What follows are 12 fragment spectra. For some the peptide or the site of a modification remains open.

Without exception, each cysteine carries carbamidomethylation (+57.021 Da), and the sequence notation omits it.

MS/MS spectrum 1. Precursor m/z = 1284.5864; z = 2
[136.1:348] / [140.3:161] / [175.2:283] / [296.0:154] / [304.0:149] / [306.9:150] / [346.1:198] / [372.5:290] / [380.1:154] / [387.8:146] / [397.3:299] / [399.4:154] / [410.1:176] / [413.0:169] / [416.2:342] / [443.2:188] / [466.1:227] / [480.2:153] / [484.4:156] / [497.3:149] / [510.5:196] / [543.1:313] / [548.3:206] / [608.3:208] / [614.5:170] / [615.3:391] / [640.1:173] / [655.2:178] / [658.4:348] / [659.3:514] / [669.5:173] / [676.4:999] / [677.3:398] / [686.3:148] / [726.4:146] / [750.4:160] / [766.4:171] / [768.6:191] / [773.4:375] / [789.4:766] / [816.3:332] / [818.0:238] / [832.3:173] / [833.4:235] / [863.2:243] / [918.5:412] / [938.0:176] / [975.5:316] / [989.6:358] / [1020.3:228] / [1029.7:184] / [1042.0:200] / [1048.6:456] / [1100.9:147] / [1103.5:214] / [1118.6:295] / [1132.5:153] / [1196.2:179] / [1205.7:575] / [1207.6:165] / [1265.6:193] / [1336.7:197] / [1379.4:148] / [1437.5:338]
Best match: none found

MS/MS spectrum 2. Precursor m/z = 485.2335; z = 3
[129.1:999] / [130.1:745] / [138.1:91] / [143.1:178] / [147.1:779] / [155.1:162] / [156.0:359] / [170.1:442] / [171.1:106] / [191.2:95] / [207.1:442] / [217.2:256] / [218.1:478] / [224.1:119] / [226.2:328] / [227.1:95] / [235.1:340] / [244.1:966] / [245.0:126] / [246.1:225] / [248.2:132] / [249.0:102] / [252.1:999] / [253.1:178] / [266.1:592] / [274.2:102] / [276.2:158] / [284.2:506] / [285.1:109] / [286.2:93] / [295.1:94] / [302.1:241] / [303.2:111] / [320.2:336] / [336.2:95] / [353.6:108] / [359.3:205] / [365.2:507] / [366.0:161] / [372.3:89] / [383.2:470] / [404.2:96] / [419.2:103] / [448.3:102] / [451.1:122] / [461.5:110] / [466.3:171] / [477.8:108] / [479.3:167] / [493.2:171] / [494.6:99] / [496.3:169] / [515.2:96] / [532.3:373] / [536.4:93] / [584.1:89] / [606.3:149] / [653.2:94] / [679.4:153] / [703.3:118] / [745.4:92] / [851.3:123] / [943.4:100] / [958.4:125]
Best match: none found

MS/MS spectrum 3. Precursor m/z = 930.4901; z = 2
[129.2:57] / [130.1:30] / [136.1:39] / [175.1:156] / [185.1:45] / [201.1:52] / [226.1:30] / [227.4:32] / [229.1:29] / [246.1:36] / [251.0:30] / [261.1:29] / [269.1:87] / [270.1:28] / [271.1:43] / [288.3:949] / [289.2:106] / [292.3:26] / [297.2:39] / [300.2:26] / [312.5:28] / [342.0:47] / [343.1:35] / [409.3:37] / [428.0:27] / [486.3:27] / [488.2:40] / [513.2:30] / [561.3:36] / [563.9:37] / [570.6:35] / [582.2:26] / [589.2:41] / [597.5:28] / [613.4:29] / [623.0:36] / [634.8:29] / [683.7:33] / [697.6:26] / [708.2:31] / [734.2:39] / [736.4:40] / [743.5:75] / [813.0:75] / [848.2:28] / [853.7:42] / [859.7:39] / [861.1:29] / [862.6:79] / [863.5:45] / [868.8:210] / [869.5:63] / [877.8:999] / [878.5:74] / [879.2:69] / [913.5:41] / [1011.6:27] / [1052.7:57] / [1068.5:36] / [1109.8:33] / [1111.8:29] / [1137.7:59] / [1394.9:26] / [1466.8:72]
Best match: unassigned

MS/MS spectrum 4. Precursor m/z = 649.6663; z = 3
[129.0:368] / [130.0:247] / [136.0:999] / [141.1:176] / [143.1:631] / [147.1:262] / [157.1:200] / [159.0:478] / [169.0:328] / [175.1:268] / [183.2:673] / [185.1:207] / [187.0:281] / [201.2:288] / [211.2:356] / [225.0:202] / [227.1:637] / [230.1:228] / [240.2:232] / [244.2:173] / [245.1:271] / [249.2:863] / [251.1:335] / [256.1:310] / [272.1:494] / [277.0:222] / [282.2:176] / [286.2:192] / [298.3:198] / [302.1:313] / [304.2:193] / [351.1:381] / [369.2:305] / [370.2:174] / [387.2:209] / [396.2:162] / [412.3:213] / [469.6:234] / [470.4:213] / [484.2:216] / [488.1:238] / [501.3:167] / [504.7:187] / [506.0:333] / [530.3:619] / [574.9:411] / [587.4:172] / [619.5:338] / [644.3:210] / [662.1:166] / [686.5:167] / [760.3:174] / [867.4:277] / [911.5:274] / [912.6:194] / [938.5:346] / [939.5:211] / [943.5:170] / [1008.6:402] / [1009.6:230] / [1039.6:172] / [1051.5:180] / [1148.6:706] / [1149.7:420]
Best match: no confident match

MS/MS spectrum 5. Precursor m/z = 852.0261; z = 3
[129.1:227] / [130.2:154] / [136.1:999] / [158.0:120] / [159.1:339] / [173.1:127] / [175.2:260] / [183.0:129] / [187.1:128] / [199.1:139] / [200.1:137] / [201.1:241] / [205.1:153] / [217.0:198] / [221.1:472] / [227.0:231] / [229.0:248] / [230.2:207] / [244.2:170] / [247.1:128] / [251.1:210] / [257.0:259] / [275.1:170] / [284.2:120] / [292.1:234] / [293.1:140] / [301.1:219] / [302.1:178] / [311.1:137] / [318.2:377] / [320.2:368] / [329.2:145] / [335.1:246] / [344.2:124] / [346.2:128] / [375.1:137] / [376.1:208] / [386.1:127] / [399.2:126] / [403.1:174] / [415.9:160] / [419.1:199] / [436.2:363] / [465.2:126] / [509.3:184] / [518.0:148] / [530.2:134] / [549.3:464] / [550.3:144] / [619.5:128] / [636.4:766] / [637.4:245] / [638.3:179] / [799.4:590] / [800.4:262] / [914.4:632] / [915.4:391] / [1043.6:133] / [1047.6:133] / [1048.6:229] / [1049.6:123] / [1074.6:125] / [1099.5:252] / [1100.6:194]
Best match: YGVAGAEYWDNNDGQDYSLTCR
Confidence in the match: fairly high
Alternatives: none in contention
Mods: only the fixed ones
Cleavages seen: 10 of 21
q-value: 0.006
Protein: Protein phosphatase 1 regulatory subunit (Ppp1r3d, D3ZZ26)
Protein positions: 239-260
Residues the ladder does not order: Y1-G2, A4-D13, G14-Q15
Explained peaks: Y immonium 136.1, W immonium 159.1, y(1) 175.2, b(2) 221.1, y(4) 2+ 275.1, a(3) 292.1, b(3) 320.2, y(2) 335.1, y(3) 436.2, y(4) 549.3, y(4) isotope 550.3, y(5) 636.4, y(5) isotope 637.4, y(6) 799.4, y(6) isotope 800.4, y(7) 914.4, y(7) isotope 915.4, y(9) 1099.5, y(9) isotope 1100.6

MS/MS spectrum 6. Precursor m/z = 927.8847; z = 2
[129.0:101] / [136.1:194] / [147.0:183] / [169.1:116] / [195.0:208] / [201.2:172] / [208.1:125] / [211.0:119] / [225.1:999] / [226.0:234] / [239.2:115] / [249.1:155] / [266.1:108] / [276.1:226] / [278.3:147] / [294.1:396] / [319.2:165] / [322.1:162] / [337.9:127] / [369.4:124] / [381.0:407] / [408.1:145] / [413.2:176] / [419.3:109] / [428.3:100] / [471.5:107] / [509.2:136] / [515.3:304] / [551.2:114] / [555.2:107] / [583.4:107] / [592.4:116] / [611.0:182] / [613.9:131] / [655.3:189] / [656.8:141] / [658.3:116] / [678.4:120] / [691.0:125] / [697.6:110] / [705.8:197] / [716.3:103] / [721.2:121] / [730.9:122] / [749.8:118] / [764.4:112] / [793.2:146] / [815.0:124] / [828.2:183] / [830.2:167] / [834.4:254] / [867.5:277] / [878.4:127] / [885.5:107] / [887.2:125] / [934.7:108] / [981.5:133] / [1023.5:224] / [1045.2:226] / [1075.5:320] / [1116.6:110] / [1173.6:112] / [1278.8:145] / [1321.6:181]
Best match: no peptide assigned

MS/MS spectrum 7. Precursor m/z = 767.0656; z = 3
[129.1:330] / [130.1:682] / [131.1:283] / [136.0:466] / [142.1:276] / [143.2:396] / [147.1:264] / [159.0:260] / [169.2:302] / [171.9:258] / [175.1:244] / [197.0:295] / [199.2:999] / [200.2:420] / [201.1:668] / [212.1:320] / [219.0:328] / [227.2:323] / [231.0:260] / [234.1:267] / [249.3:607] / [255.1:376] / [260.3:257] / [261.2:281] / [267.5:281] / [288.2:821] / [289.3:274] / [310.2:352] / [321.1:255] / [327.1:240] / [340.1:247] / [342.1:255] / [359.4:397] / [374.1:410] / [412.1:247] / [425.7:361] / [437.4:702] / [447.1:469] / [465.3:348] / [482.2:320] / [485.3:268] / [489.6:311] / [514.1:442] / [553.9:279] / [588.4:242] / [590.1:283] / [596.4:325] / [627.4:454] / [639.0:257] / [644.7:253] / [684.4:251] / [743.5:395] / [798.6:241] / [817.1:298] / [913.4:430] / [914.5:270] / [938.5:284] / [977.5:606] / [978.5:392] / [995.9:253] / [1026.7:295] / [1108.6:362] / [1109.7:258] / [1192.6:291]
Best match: no confident match

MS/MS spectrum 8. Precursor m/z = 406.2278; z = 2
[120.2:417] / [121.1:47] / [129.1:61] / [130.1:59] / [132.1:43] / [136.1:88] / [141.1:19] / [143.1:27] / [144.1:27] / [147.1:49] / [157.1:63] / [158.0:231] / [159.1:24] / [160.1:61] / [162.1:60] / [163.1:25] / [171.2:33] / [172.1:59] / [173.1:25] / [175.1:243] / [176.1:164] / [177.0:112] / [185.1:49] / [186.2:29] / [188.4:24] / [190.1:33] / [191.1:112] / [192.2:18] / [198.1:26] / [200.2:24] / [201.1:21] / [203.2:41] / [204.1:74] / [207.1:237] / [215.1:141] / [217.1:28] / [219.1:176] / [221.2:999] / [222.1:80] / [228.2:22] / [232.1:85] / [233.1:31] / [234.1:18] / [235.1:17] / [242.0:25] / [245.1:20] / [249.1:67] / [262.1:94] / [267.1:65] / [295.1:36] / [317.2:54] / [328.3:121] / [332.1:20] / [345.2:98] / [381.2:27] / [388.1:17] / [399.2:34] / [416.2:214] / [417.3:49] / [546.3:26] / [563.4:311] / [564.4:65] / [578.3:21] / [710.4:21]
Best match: TFFALGR
Confidence in the match: fairly high
Alternatives: none in contention
Mods: none
Cleavages seen: 6 of 6
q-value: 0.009
Protein: Rho GTPase-activating protein 33 (Arhgap33, D4A9G6)
Protein positions: 662-668
Residues the ladder does not order: none
Explained peaks: F immonium 120.2, y(1)-H2O 157.1, y(1)-NH3 158.0, y(1) 175.1, y(2)-NH3 215.1, a(2) 221.2, y(2) 232.1, b(2) 249.1, y(3)-NH3 328.3, y(3) 345.2, y(4) 416.2, y(4) isotope 417.3, y(5)-NH3 546.3, y(5) 563.4, y(5) isotope 564.4, y(6) 710.4

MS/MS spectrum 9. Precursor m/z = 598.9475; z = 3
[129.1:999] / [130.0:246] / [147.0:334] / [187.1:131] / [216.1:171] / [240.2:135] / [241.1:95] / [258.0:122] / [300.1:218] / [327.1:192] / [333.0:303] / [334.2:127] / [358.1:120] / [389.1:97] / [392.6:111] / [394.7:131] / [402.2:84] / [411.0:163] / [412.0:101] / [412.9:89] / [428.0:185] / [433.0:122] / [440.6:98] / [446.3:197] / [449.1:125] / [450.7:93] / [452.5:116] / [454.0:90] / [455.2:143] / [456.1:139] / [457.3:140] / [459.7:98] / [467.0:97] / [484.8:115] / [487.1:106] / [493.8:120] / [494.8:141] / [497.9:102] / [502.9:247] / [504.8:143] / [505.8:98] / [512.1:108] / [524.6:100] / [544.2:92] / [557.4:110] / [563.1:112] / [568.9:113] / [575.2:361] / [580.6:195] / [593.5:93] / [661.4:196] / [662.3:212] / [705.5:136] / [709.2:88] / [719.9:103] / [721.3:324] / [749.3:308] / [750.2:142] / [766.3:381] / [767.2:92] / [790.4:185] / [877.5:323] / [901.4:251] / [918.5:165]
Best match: CREESSKQESQLGEK
Confidence in the match: high
Alternatives: none in contention
Mods: only the fixed ones
Cleavages seen: 8 of 14
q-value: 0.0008
Residues the ladder does not order: C1-E4, S10-L12, G13-E14
Explained peaks: y(1)-H2O 129.1, y(1) 147.0, y(3) 333.0, y(4) or b(3) 446.3, y(8) 2+ 459.7, y(5)-NH3 or b(4)-H2O 557.4, b(4) 575.2, y(6) 661.4, b(5) 662.3, b(6) 749.3, b(6) isotope 750.2, y(7) 790.4, b(7) 877.5, y(8) 918.5

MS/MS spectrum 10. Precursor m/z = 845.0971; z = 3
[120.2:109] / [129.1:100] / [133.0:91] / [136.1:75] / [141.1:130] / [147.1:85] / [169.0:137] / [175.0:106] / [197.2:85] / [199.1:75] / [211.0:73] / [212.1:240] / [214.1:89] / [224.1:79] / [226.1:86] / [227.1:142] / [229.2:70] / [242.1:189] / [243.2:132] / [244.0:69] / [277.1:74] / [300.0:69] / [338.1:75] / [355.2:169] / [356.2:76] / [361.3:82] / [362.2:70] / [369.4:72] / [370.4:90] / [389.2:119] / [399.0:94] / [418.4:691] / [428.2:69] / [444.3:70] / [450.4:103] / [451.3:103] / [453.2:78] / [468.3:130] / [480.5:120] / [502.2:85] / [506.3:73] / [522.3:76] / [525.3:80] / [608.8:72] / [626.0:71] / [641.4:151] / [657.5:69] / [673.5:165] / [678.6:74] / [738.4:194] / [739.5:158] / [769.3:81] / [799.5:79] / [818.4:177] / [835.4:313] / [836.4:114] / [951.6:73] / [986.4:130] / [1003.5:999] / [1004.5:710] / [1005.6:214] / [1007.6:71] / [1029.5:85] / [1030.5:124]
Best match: QLLLFPNSTASDSGVPAPPSFTMR
Confidence in the match: fairly high
Alternatives: none in contention
Mods: none
Cleavages seen: 8 of 23
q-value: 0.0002
Protein: RAF proto-oncogene serine/threonine-protein kinase (Raf1, P11345)
Protein positions: 192-215
Residues the ladder does not order: Q1-L2, F5-V15, P16-A17, S20-M23
Explained peaks: y(1) 175.0, a(2) 214.1, b(2)-H2O 224.1, b(2) 242.1, b(3)-NH3 338.1, b(3) 355.2, y(3)-H2O 389.2, y(7) 2+ 418.4, b(4) 468.3, y(9) 2+ 502.2, y(5) 641.4, y(6) 738.4, y(7)-NH3 818.4, y(7) 835.4, y(7) isotope 836.4, y(9)-NH3 986.4, y(9) 1003.5, y(9) isotope 1004.5

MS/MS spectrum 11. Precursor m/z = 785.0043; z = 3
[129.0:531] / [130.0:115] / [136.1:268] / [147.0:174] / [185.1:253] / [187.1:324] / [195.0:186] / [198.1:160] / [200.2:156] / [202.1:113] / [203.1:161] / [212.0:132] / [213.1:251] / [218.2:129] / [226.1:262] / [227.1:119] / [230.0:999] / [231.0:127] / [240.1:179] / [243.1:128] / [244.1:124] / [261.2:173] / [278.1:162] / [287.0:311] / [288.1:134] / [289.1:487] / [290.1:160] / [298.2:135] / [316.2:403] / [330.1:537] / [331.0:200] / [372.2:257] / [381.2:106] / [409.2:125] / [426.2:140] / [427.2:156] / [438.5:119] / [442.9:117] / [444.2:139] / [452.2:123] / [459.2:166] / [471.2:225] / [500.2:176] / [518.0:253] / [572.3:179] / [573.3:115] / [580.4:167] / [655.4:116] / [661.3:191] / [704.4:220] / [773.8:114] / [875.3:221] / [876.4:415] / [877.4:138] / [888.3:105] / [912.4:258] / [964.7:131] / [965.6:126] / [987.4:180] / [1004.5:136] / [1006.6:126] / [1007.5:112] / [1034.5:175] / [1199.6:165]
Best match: no reliable match

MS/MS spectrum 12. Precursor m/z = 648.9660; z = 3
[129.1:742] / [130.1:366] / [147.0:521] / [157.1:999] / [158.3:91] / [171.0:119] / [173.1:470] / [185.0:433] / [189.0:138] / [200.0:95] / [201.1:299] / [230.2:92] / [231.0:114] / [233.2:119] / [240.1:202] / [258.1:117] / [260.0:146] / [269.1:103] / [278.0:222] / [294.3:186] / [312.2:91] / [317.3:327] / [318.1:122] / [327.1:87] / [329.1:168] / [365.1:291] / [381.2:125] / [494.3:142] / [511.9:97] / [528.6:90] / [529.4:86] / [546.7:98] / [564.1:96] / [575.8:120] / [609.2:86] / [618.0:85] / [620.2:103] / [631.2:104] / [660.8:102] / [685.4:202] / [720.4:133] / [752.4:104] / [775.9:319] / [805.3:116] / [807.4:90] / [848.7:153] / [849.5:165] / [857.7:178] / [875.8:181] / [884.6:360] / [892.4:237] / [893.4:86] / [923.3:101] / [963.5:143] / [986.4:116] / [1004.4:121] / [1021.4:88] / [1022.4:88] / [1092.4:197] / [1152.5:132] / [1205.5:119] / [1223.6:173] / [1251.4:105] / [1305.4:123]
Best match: not identified

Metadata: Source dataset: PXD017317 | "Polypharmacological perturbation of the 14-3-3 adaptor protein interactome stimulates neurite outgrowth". Organism: Rattus norvegicus. The protease here was trypsin. The spectra were recorded on Orbitrap Fusion. Fragment masses are of low resolution, good to about 0.5 m/z.